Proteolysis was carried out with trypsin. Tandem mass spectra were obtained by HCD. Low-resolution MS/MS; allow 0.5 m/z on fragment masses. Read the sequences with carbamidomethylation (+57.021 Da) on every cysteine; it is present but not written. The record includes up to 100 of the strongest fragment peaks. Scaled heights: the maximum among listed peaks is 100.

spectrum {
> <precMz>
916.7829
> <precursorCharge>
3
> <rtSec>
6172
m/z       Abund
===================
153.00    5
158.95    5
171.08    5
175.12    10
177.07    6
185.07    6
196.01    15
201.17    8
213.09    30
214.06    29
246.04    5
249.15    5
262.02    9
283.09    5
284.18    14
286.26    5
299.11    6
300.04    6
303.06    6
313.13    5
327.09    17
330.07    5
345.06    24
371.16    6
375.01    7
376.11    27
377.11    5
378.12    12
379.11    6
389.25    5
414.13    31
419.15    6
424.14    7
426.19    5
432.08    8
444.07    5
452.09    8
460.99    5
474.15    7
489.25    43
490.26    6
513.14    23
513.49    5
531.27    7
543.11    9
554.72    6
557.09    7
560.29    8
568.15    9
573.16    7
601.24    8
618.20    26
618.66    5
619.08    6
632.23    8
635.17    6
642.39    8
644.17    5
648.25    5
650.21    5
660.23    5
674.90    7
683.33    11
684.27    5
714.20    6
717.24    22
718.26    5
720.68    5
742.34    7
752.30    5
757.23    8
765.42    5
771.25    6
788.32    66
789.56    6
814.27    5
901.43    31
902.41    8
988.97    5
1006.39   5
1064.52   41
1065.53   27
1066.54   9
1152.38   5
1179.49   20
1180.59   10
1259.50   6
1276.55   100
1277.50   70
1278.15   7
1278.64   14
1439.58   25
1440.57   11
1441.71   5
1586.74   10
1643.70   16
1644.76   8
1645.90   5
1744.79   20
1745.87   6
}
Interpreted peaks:
y10	1276.55
y10 isotope	1277.50
y6	788.32
y3	489.25
y8	1064.52
b4-H2O	414.13
y7	901.43
y8 isotope	1065.53
y4	618.20
y11	1439.58
b3	345.06
b5-H2O	513.14
y5	717.24
y9	1179.49
y14	1744.79
b3-H2O	327.09
y13	1643.70
y11 isotope	1440.57
y1	175.12
y9 isotope	1180.59
y12	1586.74
b4	432.08
y7 isotope	902.41
b6	632.23
y4-NH3	601.24
y13 isotope	1644.76
b5	531.27
y14 isotope	1745.87
y3 isotope	490.26
y6-NH3	771.25
y2	303.06
y5 isotope	718.26
imm. W	158.95
Call: (+43.01)-STLSVTCLVTGFYPDYIAVEWQR
Confidence: 85%
Close rivals: something else [15%]
PTMs: carbamylation on the N-terminus
Formula: C125H186N30O38S
Calculated mass: 2747.3265 Da
Share of listed intensity explained: 59%
Measured neutral mass: 2747.327 Da
Residues whose order the peaks leave open: S1-L3, C7-V9